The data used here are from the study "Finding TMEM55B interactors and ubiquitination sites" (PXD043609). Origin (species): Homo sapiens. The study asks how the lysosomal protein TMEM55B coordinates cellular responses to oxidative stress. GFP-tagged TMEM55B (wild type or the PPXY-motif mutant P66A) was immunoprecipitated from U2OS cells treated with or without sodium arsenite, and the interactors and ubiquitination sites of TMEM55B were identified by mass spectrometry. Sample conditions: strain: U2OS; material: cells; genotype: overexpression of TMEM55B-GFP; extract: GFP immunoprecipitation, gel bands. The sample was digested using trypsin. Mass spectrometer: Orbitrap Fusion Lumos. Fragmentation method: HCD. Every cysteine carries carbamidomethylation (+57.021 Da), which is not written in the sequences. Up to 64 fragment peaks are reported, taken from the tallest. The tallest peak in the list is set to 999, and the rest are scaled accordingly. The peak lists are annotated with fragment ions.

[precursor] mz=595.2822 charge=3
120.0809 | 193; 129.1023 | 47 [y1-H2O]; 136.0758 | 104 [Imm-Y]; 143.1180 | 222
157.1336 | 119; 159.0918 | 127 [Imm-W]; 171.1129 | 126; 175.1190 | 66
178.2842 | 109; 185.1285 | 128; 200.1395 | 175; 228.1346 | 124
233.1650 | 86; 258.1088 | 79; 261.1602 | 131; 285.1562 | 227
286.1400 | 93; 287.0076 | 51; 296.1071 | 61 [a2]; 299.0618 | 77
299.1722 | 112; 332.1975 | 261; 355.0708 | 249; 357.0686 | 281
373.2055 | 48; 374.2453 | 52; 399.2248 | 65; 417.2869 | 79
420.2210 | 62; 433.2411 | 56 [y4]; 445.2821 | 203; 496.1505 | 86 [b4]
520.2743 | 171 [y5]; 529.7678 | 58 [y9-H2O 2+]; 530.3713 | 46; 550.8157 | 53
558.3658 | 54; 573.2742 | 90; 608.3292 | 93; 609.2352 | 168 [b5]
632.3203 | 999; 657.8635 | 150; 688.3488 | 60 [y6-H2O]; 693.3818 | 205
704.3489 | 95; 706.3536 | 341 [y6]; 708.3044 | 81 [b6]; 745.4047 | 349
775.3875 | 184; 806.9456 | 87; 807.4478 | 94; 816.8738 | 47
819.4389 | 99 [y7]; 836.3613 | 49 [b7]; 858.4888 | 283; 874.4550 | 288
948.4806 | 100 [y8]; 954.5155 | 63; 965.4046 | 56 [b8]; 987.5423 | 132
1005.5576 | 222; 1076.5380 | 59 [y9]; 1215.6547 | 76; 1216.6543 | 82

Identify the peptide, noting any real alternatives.
* CYGDLVQELWSGTQK (very strong)

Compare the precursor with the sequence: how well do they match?
Calc. m/z 595.2822, error 0.0 ppm.

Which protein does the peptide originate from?
Ubiquitin carboxyl-terminal hydrolase 6 (USP6, P35125), residues 584 to 598; it is shared, with other genes numbering 1.

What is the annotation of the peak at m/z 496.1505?
The peak at m/z 496.1505 comes from b4, that is, the first 4 residues (CYGD), charge 1+.